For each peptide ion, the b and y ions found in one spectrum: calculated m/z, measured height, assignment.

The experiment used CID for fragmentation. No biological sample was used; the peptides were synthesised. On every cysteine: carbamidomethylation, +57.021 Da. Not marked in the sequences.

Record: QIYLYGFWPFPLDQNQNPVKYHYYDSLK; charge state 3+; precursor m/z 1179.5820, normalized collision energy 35
405.213 2 b3
518.297 2 b4
608.803 1 y9++
681.361 2 b5
706.864 1 y11++
788.383 2 y6
885.451 8 b7
925.441 3 y7
948.966 9 y15++
1006.479 3 y16++
1071.530 8 b8
1088.505 3 y8
1111.547 21 y18++
1168.583 3 b9
1185.082 1 y19++
1225.121 5 b20++
1233.608 100 y20++
1315.668 1 y10
1326.648 48 y21++
1400.182 2 y22++
1428.693 54 y23++
1510.224 28 y24++
1526.764 1 y12
1566.766 8 y25++
1595.759 3 b25++
1640.815 2 b13
1648.298 3 y26++
1896.924 1 y15

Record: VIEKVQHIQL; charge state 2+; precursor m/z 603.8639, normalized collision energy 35
213.160 9 b2
260.160 13 y2
342.202 4 b3
373.245 10 y3
417.745 6 b7++
433.266 5 y7++
470.297 6 b4
474.287 10 b8++
497.788 23 y8++
510.303 21 y4
538.317 100 b9++
554.330 17 y9++
569.366 12 b5
638.362 9 y5
697.424 16 b6
737.430 16 y6
834.483 23 b7
865.525 12 y7
947.567 64 b8
994.568 24 y8
1075.626 7 b9

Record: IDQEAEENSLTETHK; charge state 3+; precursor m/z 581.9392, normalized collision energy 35
229.118 12 b2
357.177 6 b3
364.701 1 y6++
385.219 2 y3
486.219 7 b4
514.262 2 y4
529.759 9 y9++
557.257 3 b5
594.281 10 y10++
615.310 12 y5
629.799 56 y11++
686.299 6 b6
694.320 47 y12++
728.394 3 y6
758.350 100 y13++
799.352 2 b14++
815.863 89 y14++
929.385 2 b8
1016.417 1 b9

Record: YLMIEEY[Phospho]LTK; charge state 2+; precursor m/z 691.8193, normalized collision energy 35
248.160 5 y2
277.155 29 b2
361.245 4 y3
408.195 45 b3
431.683 2 y6++
488.225 3 y7++
521.279 23 b4
553.746 31 y8++
604.274 22 y4
610.288 10 y9++
650.322 19 b5
733.317 33 y5
779.364 6 b6
862.359 51 y6
975.443 100 y7
1022.394 7 b7
1106.484 85 y8
1135.478 13 b8
1219.568 5 y9
1236.526 18 b9

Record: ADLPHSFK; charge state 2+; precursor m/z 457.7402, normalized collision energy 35
147.113 1 y1
187.071 4 b2
259.640 15 y4++
294.181 3 y2
300.155 9 b3
308.166 9 y5++
364.708 76 y6++
381.213 12 y3
397.208 1 b4
422.222 11 y7++
518.272 9 y4
534.267 5 b5
615.325 100 y5
621.299 2 b6
728.409 12 y6
768.367 3 b7
843.436 2 y7

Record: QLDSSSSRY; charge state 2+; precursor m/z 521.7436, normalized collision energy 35
182.081 50 y1
242.150 17 b2
338.182 33 y2
425.214 50 y3
431.207 50 b8++
599.278 100 y5
686.310 50 y6
801.337 83 y7
861.406 33 b8
914.421 50 y8

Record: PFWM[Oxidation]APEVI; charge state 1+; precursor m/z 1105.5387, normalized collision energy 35
431.208 4 b3
457.266 6 y4
528.303 4 y5
578.243 15 b4
649.280 65 b5
675.338 3 y6
746.333 4 b6
861.417 8 y7
875.376 17 b7
974.444 100 b8

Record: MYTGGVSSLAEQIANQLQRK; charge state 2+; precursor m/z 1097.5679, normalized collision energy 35
396.159 5 b3
431.272 13 y3
453.180 4 b4
510.202 4 b5
544.357 27 y4
609.270 7 b6
649.862 6 y11++
672.415 22 y5
696.302 7 b7
706.404 3 y12++
749.920 9 y13++
783.334 5 b8
786.458 54 y6
793.436 32 y14++
842.971 16 y15++
857.495 100 y7
871.481 21 y16++
896.418 8 b9
899.992 44 y17++
950.516 46 y18++
967.455 16 b10
970.579 76 y8
1024.515 12 b19++
1032.048 7 y19++
1224.557 9 b12
1227.680 60 y10
1298.718 81 y11
1337.641 13 b13
1408.678 6 b14
1411.802 25 y12
1498.834 34 y13
1522.721 4 b15
1585.866 45 y14
1650.779 7 b16
1684.934 4 y15
1741.956 4 y16
1763.863 4 b17
1798.977 3 y17
1891.922 13 b18
1900.025 2 y18

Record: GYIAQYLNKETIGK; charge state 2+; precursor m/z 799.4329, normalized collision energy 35
317.218 17 y3
334.176 23 b3
405.213 17 b4
418.266 26 y4
533.272 11 b5
547.309 23 y5
590.803 4 b10++
597.330 15 y10++
632.848 91 y11++
641.327 9 b11++
675.404 21 y6
689.390 72 y12++
696.335 19 b6
697.869 4 b12++
726.380 3 b13++
770.922 3 y13++
789.446 47 y7
809.419 7 b7
902.531 68 y8
923.462 7 b8
1051.557 6 b9
1065.594 100 y9
1180.600 34 b10
1193.652 32 y10
1264.690 48 y11
1281.647 31 b11
1377.774 19 y12
1394.731 52 b12
1451.753 12 b13

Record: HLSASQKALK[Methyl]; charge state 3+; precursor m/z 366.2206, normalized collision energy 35
126.079 1 b2++
161.128 9 y1
173.128 2 y3++
237.176 6 y4++
248.629 1 b5++
251.150 32 b2
274.213 12 y2
301.205 3 y5++
338.182 12 b3
344.721 100 y6++
345.250 74 y3
376.706 2 b7++
380.240 6 y7++
409.219 11 b4
412.225 6 b8++
423.756 65 y8++
468.767 15 b9++
473.345 36 y4
480.298 61 y9++
496.251 9 b5
601.403 4 y5
624.310 8 b6
688.435 3 y6

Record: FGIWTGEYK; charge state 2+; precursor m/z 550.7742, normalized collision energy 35
205.097 9 b2
310.176 11 y2
318.181 13 b3
439.219 6 y3
448.729 20 y7++
477.240 3 y8++
496.240 22 y4
504.261 15 b4
597.288 37 y5
605.308 4 b5
662.330 1 b6
783.367 100 y6
791.372 5 b7
896.451 18 y7
953.473 13 y8
954.436 8 b8